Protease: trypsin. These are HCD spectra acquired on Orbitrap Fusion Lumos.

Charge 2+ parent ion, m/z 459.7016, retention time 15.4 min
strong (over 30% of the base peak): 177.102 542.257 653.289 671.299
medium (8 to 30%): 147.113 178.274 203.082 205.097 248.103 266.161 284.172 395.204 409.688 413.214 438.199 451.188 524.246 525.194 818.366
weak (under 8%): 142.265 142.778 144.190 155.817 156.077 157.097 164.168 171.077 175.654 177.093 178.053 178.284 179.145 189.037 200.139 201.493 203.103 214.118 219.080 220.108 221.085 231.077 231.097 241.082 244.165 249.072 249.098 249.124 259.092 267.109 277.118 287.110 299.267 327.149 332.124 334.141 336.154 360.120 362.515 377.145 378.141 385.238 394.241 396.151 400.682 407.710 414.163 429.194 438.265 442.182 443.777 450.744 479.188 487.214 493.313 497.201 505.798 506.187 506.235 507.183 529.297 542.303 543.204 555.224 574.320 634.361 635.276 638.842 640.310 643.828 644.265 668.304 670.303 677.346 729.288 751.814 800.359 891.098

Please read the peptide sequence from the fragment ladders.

Neutral precursor mass: 917.389 Da, from m/z 459.7016 at charge 2+.

y ladder as read from the C-terminus, with water plus a proton (19.018) as the base:
y1 147.113: +128.095 = K
y2 284.172: +137.059 = H
y3 413.214: +129.042 = E
y4 542.257: +129.043 = E
y5 671.299: +129.042 = E
y6 818.366: +147.067 = F
Last y ion to whole peptide (MH+): 100.03 = G with the terminal +43.01

b series read N-terminus first; origin at a proton (1.007):
b? 248.103: +247.096 = a stretch of undetermined residues
b? 377.145: +129.042 = E
b? 506.187: +129.042 = E
(MH+ - H2O) less the final b ion: 394.20 = a stretch of undetermined residues

(carb)-GFEEEHK is the matched peptide, and its calculated mass is 917.388 Da.

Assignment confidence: 90%
Interpreted peaks:
147.113 → y1
220.108 → a2
231.097 → internal EE-CO
241.082 → internal EE-H2O
248.103 → b2
249.098 → internal EH-H2O
249.124 → internal FE-CO
259.092 → internal EE
266.161 → y2-H2O
267.109 → internal EH
277.118 → internal FE
284.172 → y2
327.149 → y5-H2O++
336.154 → y5++
377.145 → b3
378.141 → internal EEH-H2O
395.204 → y3-H2O
396.151 → internal EEH
400.682 → y6-H2O++
409.688 → y6++
413.214 → y3
451.188 → precursor-NH3++
506.187 → b4
524.246 → y4-H2O
525.194 → internal EEEH
542.257 → y4
653.289 → y5-H2O
671.299 → y5
800.359 → y6-H2O
818.366 → y6